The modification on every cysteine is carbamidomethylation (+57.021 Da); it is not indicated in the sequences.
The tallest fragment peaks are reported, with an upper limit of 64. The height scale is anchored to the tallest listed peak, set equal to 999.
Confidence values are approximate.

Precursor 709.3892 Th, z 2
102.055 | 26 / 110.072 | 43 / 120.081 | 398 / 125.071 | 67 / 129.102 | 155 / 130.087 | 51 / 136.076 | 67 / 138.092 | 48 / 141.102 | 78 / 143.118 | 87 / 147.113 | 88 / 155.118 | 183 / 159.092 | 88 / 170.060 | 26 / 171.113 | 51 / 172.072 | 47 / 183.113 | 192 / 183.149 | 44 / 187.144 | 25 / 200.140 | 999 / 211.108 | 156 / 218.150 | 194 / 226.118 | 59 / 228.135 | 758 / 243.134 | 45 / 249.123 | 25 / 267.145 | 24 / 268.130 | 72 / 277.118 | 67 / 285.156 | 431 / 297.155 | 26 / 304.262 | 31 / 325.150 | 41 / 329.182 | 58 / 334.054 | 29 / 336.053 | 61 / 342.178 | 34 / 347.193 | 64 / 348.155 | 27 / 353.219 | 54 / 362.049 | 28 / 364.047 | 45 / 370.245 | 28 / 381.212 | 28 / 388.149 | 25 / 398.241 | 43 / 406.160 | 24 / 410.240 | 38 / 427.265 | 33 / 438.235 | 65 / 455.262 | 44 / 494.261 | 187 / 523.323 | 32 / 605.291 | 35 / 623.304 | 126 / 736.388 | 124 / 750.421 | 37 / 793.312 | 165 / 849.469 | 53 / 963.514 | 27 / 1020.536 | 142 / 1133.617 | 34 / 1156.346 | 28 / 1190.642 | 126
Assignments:
147.113  y1 +K
218.150  y2 +A
347.193  y3 +E
494.261  y4 +F
623.304  y5 +E
736.388  y6 +I
849.469  y7 +L
963.514  y8 +N
1020.536  y9 +G
1133.617  y10 +L
1190.642  y11 +G
228.135  b2 +NL
285.156  b3 +G
398.241  b4 +L
455.262  b5 +G
129.102  y1-H2O
130.087  y1-NH3
329.182  y3-H2O
605.291  y5-H2O
211.108  b2-NH3
267.145  b3-H2O
268.130  b3-NH3
381.212  b4-NH3
438.235  b5-NH3
200.140  a2
370.245  a4
427.265  a5
143.118  int LG-CO
171.113  int LG
172.072  int GN
243.134  int IE
249.123  int EF-CO
277.118  int EF
342.178  int GLGN
348.155  int FEA
388.149  int EFE-H2O
406.160  int EFE
102.055  immonium E
120.081  immonium F
Leading candidate: NLGLGNLIEFEAK
Posterior probability: 99%
Mods: none; Molecular formula: C64H104N16O20; Backbone bonds with an ion: 11 of 12; Peptide ends: one end was not made by the enzyme; Residues whose order the peaks leave open: N1-L2

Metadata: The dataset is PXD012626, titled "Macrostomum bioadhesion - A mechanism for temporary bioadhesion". The sample was prepared from Macrostomum lignano. The digestion used trypsin. The mass spectrometer used was Q Exactive, with HCD as the fragmentation method.